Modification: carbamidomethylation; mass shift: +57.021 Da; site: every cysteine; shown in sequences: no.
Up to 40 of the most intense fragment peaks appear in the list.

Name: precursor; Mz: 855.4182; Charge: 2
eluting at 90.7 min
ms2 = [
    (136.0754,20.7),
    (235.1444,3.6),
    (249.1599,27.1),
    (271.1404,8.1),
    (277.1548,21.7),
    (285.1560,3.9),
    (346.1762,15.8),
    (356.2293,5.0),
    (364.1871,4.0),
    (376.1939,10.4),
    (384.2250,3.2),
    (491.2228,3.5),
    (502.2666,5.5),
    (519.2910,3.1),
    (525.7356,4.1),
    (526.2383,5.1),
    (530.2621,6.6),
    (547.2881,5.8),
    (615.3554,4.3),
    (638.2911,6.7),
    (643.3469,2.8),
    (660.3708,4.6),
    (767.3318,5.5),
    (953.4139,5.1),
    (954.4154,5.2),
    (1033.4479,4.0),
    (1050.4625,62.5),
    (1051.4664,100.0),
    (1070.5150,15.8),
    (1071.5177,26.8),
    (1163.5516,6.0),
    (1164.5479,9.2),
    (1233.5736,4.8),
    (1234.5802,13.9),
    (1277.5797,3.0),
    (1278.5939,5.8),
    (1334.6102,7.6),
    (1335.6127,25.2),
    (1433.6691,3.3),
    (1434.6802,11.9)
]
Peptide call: IYVGNLPWEFDNSR
Probability correct: 0.99
PTMs: none; Monoisotopic mass: 1708.8209 Da; Share of listed intensity explained: 48%; Backbone bonds with an ion: 10 of 13; Measured neutral mass: 1708.822 Da; Residues whose order the peaks leave open: I1-Y2, N12-R14
Peaks accounted for: 1050.46: y8 | 249.16: a2 | 277.15: b2 | 136.08: immonium Y | 376.19: y3 | 271.14: internal VGN | 1334.61: y11 | 638.29: y5 | 530.26: b5-NH3 | 1163.55: y9 | 547.29: b5 | 767.33: y6 | 954.42: y7 isotope | 526.24: y8²⁺ isotope | 953.41: y7 | 660.37: b6 | 525.74: y8²⁺ | 285.16: internal GNL | 491.22: y4 | 1433.67: y12 | 384.23: internal VGNL | 519.29: a5 | 1277.58: y10 | 643.35: b6-NH3

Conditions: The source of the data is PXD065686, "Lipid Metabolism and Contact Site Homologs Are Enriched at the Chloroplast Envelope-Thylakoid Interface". Source species: Lathyrus oleraceus. The digest was prepared with trypsin. MS used: Orbitrap Eclipse.